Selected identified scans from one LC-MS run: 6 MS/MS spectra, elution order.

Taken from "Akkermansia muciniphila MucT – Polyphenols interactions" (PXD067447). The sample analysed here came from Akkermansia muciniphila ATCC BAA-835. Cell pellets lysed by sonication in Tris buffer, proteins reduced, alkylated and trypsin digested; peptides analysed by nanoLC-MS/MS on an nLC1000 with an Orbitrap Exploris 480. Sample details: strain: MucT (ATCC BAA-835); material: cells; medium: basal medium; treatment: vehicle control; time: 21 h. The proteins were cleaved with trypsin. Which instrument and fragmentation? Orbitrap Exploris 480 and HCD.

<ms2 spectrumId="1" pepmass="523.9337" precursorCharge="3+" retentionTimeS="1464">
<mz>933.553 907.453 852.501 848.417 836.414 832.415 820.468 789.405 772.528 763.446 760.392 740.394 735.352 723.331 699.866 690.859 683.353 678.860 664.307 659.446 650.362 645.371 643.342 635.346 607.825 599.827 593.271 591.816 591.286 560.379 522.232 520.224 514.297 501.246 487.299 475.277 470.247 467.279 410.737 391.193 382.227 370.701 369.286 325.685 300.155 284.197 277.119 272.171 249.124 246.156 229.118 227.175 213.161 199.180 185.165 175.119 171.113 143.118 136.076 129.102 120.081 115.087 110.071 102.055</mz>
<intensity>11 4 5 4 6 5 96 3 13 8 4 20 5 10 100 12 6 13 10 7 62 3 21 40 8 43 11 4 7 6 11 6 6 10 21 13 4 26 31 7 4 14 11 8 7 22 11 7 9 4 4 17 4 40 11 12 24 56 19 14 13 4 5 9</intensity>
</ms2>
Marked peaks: immonium E = 102.055, immonium H = 110.071, immonium Y = 136.076, y1 = 175.119, y2 = 272.171, y6++ = 370.701, b4 = 501.246, y4 = 514.297, y10++ = 591.816, b10++ = 593.271, y5 = 643.342, b6-H2O = 683.353, y6 = 740.394
Interpretation: HSYLVTEPEELPR (0.90)
Modified residues: none
Precursor mass error: -2.7 ppm
Explained intensity: 14%
From protein: Acetolactate synthase (Amuc_1650, B2UM25)
Position in protein: 140-152
Organism: Akkermansia muciniphila
Stretches of unproven order: H1-Y3, V5-E7

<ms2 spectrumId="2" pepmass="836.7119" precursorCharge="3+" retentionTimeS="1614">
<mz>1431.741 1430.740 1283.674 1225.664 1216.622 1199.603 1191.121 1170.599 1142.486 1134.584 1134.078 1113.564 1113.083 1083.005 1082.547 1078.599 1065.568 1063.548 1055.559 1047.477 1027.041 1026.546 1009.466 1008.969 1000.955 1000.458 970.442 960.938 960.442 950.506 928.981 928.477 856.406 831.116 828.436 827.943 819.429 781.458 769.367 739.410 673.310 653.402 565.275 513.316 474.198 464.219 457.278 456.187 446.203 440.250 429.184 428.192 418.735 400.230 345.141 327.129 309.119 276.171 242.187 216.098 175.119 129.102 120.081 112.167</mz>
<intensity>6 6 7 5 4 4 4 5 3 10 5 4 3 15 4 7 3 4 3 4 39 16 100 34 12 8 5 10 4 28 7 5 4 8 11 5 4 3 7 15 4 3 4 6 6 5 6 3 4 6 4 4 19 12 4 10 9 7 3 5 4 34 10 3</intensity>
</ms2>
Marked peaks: immonium F = 120.081, y1 = 175.119, a3 = 216.098, b4-H2O = 327.129, b4 = 345.141, y4 = 464.219, b5-H2O = 474.198, y5 = 565.275, y7 = 769.367, y8 = 856.406, y19++ = 960.442, y9 = 970.442, y20-NH3++ = 1000.458, y20-NH3++ iso1 = 1000.955, y20++ = 1008.969, y11 = 1142.486
Interpretation: EGGTFPGGGRYSVTGDNSGFTGTMR (0.90)
Modified residues: none
Precursor mass error: +0.1 ppm
Explained intensity: 21%
From protein: Outer membrane autotransporter barrel domain protein (Amuc_0584, B2UPE4)
Position in protein: 1014-1038
Organism: Akkermansia muciniphila
Stretches of unproven order: E1-T4, G7-T14, G15-D16, G19-F20, G22-M24

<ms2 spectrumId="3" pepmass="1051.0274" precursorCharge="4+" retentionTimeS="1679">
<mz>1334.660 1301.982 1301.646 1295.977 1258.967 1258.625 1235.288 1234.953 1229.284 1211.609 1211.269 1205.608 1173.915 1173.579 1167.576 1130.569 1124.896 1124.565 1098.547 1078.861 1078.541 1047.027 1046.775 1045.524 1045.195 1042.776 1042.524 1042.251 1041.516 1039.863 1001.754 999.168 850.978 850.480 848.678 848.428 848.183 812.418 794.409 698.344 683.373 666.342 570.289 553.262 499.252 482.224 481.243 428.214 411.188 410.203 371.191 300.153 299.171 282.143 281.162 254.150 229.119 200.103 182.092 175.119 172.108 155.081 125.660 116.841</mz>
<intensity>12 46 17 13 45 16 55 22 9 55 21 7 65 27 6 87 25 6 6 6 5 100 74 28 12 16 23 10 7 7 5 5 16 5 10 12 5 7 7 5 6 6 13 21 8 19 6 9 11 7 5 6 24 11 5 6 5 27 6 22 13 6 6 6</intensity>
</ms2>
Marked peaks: int PG = 155.081, a2 = 172.108, y1 = 175.119, b2-H2O = 182.092, b2 = 200.103, int VE = 229.119, b3-H2O = 281.162, b3-NH3 = 282.143, b3 = 299.171, int AVE = 300.153, int AVEA = 371.191, b4-H2O = 410.203, b4-NH3 = 411.188, b4 = 428.214, b5-H2O = 481.243, b5-NH3 = 482.224, b5 = 499.252, b6-NH3 = 553.262, b6 = 570.289, b7-NH3 = 666.342, b7 = 683.373, b8-H2O = 794.409, b8 = 812.418, y23+++ = 1041.516, p-NH3++++ = 1046.775, p-NH3++++ iso1 = 1047.027, y26+++ = 1130.569, y27+++ = 1173.579, y27+++ iso1 = 1173.915, y28+++ = 1211.269, y28+++ iso1 = 1211.609, y29+++ = 1234.953, y29+++ iso1 = 1235.288, y30+++ = 1258.625, y30+++ iso1 = 1258.967, y31+++ = 1301.646, y31+++ iso1 = 1301.982, y32+++ = 1334.660
Interpretation: QAVEAALEPGILHYQGVHKPWRYNWRYEGERYER (0.90)
Modified residues: none
Precursor mass error: -0.6 ppm
Explained intensity: 78%
From protein: Glycosyl transferase family 8 (Amuc_0753, B2UQ54)
Position in protein: 246-279
Organism: Akkermansia muciniphila
Stretches of unproven order: Q1-A2, P9-I11, L12-E33

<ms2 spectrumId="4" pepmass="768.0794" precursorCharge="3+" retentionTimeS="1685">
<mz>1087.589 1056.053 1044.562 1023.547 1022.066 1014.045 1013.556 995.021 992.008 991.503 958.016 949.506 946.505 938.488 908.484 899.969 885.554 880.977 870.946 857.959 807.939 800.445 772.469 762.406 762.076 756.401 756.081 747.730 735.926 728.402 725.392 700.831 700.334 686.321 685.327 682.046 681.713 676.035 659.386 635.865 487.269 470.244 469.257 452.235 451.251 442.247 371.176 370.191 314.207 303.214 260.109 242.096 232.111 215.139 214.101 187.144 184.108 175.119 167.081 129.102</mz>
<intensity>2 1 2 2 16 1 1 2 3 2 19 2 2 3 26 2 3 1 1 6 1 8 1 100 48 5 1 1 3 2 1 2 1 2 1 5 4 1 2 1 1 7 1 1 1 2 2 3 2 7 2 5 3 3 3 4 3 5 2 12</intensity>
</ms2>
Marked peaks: y1 = 175.119, a2 = 232.111, b2-H2O = 242.096, b2 = 260.109, y2 = 303.214, b3-H2O = 370.191, b3-NH3 = 371.176, b4-H2O = 469.257, b4-NH3 = 470.244, b4 = 487.269, y10++ = 635.865, y5 = 659.386, y17+++ = 681.713, y17+++ iso1 = 682.046, b6-H2O = 685.327, b6-NH3 = 686.321, b12-H2O++ = 700.334, b12-NH3++ = 700.831, y18+++ = 725.392, y12++ = 735.926, p-H2O+++ = 762.076, p-NH3+++ = 762.406, y6 = 772.469, y13++ = 800.445, y14++ = 857.959, y7 = 885.554, y15-NH3++ = 899.969, y15++ = 908.484, y16-NH3++ = 949.506, y16++ = 958.016, b17-H2O++ = 991.503, b17-NH3++ = 992.008, y17-NH3++ = 1013.556, y17++ = 1022.066, b18-NH3++ = 1056.053, y18++ = 1087.589
Interpretation: QMKVTDETVRNDLINLEKR (0.99)
Modified residues: none
Precursor mass error: +2.3 ppm
Explained intensity: 83%
From protein: Transcriptional regulator, DeoR family (Amuc_0468, B2UNT6)
Position in protein: 29-47
Organism: Akkermansia muciniphila
Stretches of unproven order: T8-V9, R10-D12, N15-E17

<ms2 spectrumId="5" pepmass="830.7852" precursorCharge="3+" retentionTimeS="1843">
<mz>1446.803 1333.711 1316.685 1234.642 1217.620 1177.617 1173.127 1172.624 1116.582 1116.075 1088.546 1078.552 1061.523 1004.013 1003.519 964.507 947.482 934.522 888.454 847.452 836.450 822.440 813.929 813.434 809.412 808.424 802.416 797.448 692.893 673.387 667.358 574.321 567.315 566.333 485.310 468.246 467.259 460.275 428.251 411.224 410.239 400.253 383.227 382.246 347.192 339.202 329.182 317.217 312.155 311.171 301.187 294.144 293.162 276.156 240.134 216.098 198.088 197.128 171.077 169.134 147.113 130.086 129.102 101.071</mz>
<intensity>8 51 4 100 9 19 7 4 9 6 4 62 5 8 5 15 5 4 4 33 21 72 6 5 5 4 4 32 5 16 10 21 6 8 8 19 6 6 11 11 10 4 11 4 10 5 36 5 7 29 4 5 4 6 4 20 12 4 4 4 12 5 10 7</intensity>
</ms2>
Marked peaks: y1-H2O = 129.102, y1-NH3 = 130.086, y1 = 147.113, y3 = 317.217, int PAGL = 339.202, y5 = 485.310, b7 = 797.448, b14++ = 802.416, y16++ = 847.452, b18++ = 1003.519, b18++ iso1 = 1004.013, b20-H2O++ = 1078.552, b21++ = 1116.075, b21++ iso1 = 1116.582, b22++ = 1172.624, b22++ iso1 = 1173.127
Interpretation: IRELGIDPYGARFDVTTTPAGLK (0.90)
Modified residues: none
Precursor mass error: +2.4 ppm
Explained intensity: 25%
From protein: Lysine--tRNA ligase (lysS, B2UQ97)
Position in protein: 27-49
Organism: Akkermansia muciniphila
Stretches of unproven order: I1-D7, P8-D14, V15-T18, P19-A20
Looks chimeric with: QSIVGVNQYVNLAEK (2+), giving b2 = 216.098, y2 = 276.156, b3 = 329.182, y3 = 347.192, b4 = 428.251, y4 = 460.275, y5 = 574.321, y6 = 673.387, y7 = 836.450, y8 = 964.507, y10 = 1177.617, y11 = 1234.642, y12 = 1333.711, y13 = 1446.803

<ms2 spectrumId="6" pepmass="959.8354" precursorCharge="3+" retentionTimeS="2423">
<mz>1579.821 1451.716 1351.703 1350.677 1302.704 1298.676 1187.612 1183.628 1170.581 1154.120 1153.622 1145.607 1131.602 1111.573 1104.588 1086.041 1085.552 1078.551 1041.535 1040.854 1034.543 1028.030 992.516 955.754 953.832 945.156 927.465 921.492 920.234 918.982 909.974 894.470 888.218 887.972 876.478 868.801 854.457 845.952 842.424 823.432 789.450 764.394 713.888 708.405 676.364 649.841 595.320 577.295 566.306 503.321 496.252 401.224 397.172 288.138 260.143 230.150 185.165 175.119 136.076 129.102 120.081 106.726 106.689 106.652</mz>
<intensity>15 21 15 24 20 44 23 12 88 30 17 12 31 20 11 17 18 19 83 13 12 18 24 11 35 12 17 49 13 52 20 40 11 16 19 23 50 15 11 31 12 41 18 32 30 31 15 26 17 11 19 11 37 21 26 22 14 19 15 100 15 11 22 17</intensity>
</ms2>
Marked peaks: immonium F = 120.081, immonium Y = 136.076, y1 = 175.119, int TK = 230.150, y4 = 496.252, y5 = 595.320, y11++ = 649.841, y6 = 708.405, y12++ = 713.888, y7 = 823.432, y14++ = 845.952, b15++ = 854.457, y22+++ = 868.801, y8 = 894.470, b16-H2O++ = 909.974, b16++ = 918.982, y24+++ = 921.492, b9 = 927.465, p-H2O+++ = 953.832, b17++ = 992.516, b18++ = 1028.030, y9 = 1041.535, b19++ = 1085.552, y18++ = 1111.573, y10 = 1170.581, b11 = 1187.612, y11 = 1298.676, y22++ = 1302.704, b12 = 1350.677, b13 = 1451.716, b14 = 1579.821
Interpretation: DGTPLTARDLFYTKKEFADLVSYAR (0.99)
Modified residues: none
Precursor mass error: +4.7 ppm
Explained intensity: 58%
From protein: Beta-hexosaminidase Amuc_2136 (Amuc_2136, B2UPR7)
Position in protein: 305-329
Organism: Akkermansia muciniphila
Stretches of unproven order: G2-T3, P4-A7, R8-D9, L10-F11, S22-A24